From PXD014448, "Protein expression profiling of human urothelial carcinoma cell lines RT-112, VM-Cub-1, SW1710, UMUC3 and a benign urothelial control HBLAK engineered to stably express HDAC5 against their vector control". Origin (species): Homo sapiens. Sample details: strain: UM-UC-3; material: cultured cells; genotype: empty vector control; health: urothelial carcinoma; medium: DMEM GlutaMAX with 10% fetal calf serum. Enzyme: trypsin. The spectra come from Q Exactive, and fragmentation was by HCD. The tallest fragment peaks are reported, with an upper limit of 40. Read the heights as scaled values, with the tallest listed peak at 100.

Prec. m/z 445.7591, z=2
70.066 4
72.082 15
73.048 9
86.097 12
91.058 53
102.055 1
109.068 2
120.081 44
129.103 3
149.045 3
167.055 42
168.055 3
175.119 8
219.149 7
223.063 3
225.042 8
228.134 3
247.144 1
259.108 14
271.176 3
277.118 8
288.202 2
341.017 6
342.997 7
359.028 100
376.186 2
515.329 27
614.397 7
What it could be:
1. (ac)-SFVAGVIR, probability 99%
Modifications: acetylation on the N-terminus
Elemental formula: C41H67N11O11
Monoisotopic mass: 889.5022 Da
Organism: Homo sapiens
Annotated peaks: imm. F = 120.081 | y5+ = 515.329 | imm. V = 72.082 | b2-H2O+ = 259.108 | imm. L/I = 86.097 | y1+ = 175.119 | b2+ = 277.118 | y6+ = 614.397 | y2-NH3+ = 271.176 | VAG internal = 228.134 | y2+ = 288.202 | b3+ = 376.186 | a1+ = 102.055